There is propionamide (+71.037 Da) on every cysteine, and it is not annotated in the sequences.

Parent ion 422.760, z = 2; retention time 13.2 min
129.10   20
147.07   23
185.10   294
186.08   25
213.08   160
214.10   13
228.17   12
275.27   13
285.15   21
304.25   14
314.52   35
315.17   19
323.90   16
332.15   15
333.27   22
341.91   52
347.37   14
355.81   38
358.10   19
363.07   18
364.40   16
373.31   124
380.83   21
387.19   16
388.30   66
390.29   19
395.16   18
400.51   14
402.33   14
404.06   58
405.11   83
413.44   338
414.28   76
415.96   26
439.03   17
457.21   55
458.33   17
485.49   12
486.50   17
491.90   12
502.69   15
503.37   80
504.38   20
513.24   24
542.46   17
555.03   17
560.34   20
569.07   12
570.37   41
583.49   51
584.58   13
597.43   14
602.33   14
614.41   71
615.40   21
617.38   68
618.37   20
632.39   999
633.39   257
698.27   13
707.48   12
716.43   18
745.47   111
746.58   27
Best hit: VIEDIKK - 65%; or VLEDIKK - 30%
Observed mass: 843.505 Da
Fragment annotation under the best match: 129.10 [y1-H2O], 147.07 [y1], 185.10 [a2], 213.08 [b2], 373.31 [y6²⁺], 388.30 [y3], 413.44 [precursor-H2O²⁺], 457.21 [b4], 458.33 [b4 M+1], 503.37 [y4], 504.38 [y4 M+1], 570.37 [b5], 614.41 [y5-H2O], 632.39 [y5], 633.39 [y5 M+1], 745.47 [y6], 746.58 [y6 M+1]

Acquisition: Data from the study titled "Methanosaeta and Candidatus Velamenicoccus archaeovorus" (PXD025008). Peptides were produced with trypsin as the protease. Fragmentation was carried out by CID, with LTQ Orbitrap Velos as the instrument. Fragment m/z values are accurate only to about 0.5.